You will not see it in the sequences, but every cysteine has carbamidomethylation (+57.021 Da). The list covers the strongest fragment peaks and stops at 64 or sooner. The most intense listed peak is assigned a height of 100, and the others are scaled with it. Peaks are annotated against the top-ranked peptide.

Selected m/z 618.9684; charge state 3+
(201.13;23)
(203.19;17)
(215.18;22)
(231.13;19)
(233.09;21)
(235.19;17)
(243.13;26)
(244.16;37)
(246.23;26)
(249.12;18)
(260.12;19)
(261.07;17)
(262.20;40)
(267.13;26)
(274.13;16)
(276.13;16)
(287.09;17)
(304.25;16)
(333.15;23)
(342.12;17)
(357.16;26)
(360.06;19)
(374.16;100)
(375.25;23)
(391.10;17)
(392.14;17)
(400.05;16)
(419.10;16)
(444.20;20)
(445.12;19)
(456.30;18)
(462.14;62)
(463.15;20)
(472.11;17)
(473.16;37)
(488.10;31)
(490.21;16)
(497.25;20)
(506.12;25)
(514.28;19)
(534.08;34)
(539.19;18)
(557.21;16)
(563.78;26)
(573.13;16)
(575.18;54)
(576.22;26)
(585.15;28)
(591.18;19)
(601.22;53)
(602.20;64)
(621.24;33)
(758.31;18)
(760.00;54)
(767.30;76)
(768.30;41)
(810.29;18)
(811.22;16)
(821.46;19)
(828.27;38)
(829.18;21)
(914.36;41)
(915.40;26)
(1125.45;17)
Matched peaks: 262.20: y2; 267.13: y5^2+; 391.10: y3; 462.14: y4; 463.15: y4 13C; 514.28: b5 or y9^2+; 557.21: a6; 585.15: b6; 602.20: y6-H2O; 767.30: y7; 768.30: y7 13C; 810.29: b9-H2O; 828.27: b9; 829.18: b9 13C; 914.36: y8; 915.40: y8 13C; 1125.45: y10-NH3
ID: QISQGAGADLFFSAAEDK (very high)
Error: +2.1 ppm
Matched intensity: 33%
Bonds covered: 8 of 17
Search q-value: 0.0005
Source protein: Putative ABC transporter substrate-binding lipoprotein YvgL (yvgL, O32208)
Location: 77-94
Organism: Bacillus subtilis
Precursor neutral mass: 1853.883 Da

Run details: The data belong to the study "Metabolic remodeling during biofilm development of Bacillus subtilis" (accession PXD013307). organism=Bacillus subtilis subsp. subtilis NCIB 3610 = ATCC 6051 = DSM 10. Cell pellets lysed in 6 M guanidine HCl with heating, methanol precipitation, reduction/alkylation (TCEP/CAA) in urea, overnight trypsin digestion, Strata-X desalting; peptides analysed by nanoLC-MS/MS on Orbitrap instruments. Conditions of this sample: strain: NCIB 3610; material: pellicle biofilm cells; time: 32 h. Digest: trypsin. Fragmentation was carried out by HCD. Fragment tolerance: 0.5 m/z.